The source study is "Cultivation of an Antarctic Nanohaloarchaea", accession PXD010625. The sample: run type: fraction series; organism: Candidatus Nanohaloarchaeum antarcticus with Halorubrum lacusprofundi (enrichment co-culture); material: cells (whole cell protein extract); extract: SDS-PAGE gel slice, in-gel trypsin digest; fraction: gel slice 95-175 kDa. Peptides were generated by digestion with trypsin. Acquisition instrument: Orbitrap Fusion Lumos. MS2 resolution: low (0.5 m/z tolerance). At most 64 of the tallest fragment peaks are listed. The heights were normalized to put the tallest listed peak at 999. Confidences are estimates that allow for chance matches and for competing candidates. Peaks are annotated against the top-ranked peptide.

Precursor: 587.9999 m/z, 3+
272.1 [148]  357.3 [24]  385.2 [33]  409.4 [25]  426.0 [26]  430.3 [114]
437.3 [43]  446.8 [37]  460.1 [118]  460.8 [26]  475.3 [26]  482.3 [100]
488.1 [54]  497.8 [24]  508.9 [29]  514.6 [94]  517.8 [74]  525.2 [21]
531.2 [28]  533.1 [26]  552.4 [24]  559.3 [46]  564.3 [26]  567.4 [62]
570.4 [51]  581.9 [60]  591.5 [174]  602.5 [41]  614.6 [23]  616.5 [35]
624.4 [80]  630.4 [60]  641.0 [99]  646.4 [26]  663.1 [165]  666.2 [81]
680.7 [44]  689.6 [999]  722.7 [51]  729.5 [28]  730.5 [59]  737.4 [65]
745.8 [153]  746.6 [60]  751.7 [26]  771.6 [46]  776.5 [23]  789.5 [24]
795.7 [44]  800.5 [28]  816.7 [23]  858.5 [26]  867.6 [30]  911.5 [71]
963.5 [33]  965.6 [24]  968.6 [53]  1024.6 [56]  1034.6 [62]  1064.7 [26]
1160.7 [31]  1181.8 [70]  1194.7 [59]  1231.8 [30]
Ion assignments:
ion	m/z
y14^2	689.6
y12^2	591.5
y15^2	745.8
b3	272.1
y14^3	460.1
b5	482.3
y13^2	641.0
y12	1181.8
y7	730.5
y9	968.6
y16^2	795.7
y6	602.5
b4	385.2
b12	1160.7
y8	867.6
Proposed peptides:
1. GDVLPVGGVTHKIEAAAK	99%
Modifications: none
Elemental formula: C78H132N22O24
Calculated mass: 1760.9785 Da
Error: -0.3 ppm
Explained intensity: 49%
Bonds covered: 9 of 17
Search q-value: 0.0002